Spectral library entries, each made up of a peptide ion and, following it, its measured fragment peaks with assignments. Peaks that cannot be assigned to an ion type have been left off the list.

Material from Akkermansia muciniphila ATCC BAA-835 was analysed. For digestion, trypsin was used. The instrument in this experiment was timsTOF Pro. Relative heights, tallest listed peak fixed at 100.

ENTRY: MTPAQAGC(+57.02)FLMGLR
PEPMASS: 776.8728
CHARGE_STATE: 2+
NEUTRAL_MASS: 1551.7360
   ProductMz    Intensity          Ion
     297.156            2 internal PAQ
     345.223            3          y3+
     368.194            2 internal PAQA
     401.188            4          b4+
     476.264            2          y4+
     512.224            2      b5-NH3+
     529.236            7          b5+
     576.786            1        y10++
     589.347            2          y5+
     600.279            5          b6+
     612.305            2        y11++
     640.266            1      b7-NH3+
     652.324            1    y12-NH3++
     711.357            1        y13++
     767.868            8      p-H2O++
     953.465            3          y8+
    1024.510            1          y9+
    1320.655          100         y12+
    1552.744           46           p+
$$$$
Certainty: almost certain

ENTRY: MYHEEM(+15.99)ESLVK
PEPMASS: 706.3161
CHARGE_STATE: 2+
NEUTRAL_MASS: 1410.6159
   ProductMz    Intensity          Ion
     246.178            1          y2+
     267.115            2          a2+
     432.169           10          b3+
     446.291            3          y4+
     561.208            4          b4+
     575.345            1          y5+
     608.792            2  y10-CH4SO++
     631.796            1    y10-H2O++
     640.789            6        y10++
     674.315            7    p-CH4SO++
     690.248            2          b5+
     722.367            4          y6+
     787.413            3    y7-CH4SO+
     851.418            2          y7+
     980.463            6          y8+
    1053.368            1          b8+
    1053.516            7    y9-CH4SO+
    1117.515           31          y9+
    1280.579           10         y10+
    1411.619          100           p+
$$$$
Certainty: almost certain

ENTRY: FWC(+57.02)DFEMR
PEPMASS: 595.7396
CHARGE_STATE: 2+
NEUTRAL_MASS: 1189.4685
   ProductMz    Intensity          Ion
     289.133            1      y2-NH3+
     306.160           25          y2+
     334.155           14          b2+
     347.115            1 internal WC(+57.02)
     423.133            1 internal C(+57.02)DF
     429.168            1         y6++
     429.667            1 y6++ isotope
     435.202            6          y3+
     494.183            4          b3+
     552.176            2 internal C(+57.02)DFE
     582.267           16          y4+
     697.294           31          y5+
     839.306            4      y6-H2O+
     840.297            2      y6-NH3+
     857.324          100          y6+
    1026.380           14      y7-NH3+
    1043.405           23          y7+
    1190.473            8           p+
$$$$
Certainty: almost certain